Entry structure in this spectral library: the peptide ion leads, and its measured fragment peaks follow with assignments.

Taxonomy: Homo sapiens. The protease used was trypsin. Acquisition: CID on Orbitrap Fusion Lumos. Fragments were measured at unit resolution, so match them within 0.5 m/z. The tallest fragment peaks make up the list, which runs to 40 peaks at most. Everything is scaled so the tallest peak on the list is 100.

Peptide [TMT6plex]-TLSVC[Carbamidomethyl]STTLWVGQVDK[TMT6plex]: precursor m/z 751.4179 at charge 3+
376.3	15	y1
491.3	47	y2
492.3	14	y2+i
522.4	6	?
531.1	8	?
531.9	6	?
587.7	12	y8²⁺ or b9-H2O²⁺
588.4	21	?
590.4	15	y3
591.4	5	y3+i
597.0	10	b9²⁺
631.6	4	?
673.4	4	?
681.3	7	?
690.2	48	b10²⁺
703.6	4	?
716.2	5	?
718.4	8	y4
730.1	5	?
731.0	5	?
733.6	5	?
735.4	4	?
739.4	15	b11²⁺
740.0	41	?
742.8	4	?
768.3	6	?
775.5	38	y5
776.5	21	y5+i
829.6	5	?
830.5	6	?
873.3	4	?
874.6	9	y6
875.4	6	y6+i
881.9	100	b14²⁺
882.8	8	?
939.7	4	?
1060.6	4	y7
1192.7	10	b9
1193.6	11	?
1379.7	6	?
Certainty: 99%